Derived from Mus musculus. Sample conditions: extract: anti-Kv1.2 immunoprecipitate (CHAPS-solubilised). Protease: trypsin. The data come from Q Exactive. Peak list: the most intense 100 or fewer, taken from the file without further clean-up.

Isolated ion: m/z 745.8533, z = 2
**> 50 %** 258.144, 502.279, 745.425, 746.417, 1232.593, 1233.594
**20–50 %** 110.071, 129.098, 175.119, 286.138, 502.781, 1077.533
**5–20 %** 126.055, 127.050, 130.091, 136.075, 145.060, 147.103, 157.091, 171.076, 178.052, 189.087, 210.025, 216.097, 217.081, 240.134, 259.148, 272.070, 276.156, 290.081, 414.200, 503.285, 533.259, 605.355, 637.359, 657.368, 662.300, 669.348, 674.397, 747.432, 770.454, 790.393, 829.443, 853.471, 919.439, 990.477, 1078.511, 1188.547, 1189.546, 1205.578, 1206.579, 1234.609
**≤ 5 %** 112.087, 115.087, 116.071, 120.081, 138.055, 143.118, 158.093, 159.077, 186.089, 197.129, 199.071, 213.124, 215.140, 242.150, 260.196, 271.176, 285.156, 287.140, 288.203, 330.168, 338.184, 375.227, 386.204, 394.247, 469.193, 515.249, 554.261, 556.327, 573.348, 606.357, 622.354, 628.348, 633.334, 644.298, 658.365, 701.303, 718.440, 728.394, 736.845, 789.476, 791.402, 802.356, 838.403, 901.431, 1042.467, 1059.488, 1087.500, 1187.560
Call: [+57.0215]-DLQSAEKEEQEK
Reliability: 35%
Other possibilities: D[+57.0215]LQSAEKEEQEK 35%
Neutral mass: 1489.692 Da
Peak identities under the best match:
258.144: a2
286.138: b2
259.148: a2 M+1
145.060: a1
1188.547: y10-NH3
990.477: y8
662.300: y5
1189.546: y10-NH3 M+1
414.200: b3
790.393: y6
533.259: y4
276.156: y2
1206.579: y10 M+1
1205.578: y10
919.439: y7
901.431: y7-H2O
1187.560: y10-H2O
791.402: y6 M+1
1087.500: b9
386.204: a3
515.249: y4-H2O
287.140: b2 M+1
554.261: b5-H2O
736.845: precursor-H2O²⁺
644.298: y5-H2O
1059.488: y9-H2O
701.303: b6